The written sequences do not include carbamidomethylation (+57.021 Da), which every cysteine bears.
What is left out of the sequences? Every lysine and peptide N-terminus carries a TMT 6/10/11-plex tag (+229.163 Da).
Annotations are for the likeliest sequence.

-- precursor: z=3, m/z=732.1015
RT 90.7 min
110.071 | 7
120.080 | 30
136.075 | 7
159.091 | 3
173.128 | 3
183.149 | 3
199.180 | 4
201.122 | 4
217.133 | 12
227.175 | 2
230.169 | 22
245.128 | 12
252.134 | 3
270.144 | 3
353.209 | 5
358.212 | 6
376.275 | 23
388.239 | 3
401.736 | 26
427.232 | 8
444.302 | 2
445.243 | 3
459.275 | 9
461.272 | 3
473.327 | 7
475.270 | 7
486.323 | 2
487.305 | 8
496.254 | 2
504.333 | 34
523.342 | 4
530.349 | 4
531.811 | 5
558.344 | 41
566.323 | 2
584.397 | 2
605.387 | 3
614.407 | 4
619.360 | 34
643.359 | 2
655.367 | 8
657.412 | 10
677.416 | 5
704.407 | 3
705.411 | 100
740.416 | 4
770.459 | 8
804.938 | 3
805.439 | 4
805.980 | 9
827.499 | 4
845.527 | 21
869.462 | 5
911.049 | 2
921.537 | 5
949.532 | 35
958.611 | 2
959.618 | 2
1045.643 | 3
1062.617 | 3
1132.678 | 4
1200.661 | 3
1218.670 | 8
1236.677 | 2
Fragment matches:
- y1, 376.275
- y2, 504.333
- y3, 619.360
- y5, 845.527
- y6, 958.611
- y7, 1045.643
- y8, 1132.678
- b2, 388.239
- b3, 459.275
- b4, 558.344
- b5, 705.411
- b7, 949.532
- b8, 1062.617
- b10, 1236.677
- y2-H2O, 486.323
- y2-NH3, 487.305
- y4-NH3++, 358.212
- b10-H2O, 1218.670
- a4, 530.349
- a5, 677.416
- a7, 921.537
- internal LS-CO, 173.128
- internal IL-CO, 199.180
- internal LS, 201.122
- internal FP-CO, 217.133
- internal IL, 227.175
- internal FP, 245.128
- internal PFLS, 445.243
- F immonium, 120.080
- intact tag, 230.169
- y6 isotope, 959.618
Suggested sequence: GTAVFPFLSSILLDQK, 99%
Formula: C98[13C]8H170N20[15N]2O27; Calculated monoisotopic mass: 2193.2815 Da; Explained intensity: 72%; Bond coverage: 12 of 15; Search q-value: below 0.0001; Protein match: Cytochrome P450 2C44 (Cyp2c23, E9Q5K4); Residues: 388-403; Taxon: Mus musculus; Measured neutral mass: 2193.283 Da

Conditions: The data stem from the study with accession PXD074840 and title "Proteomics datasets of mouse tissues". In terms of species, the sample is from Mus musculus. Sample details: strain: C57BL/6N; sex: male and female mixed in TMT set. Proteins were cut into peptides with trypsin. Measured on Orbitrap Exploris 240 (HCD).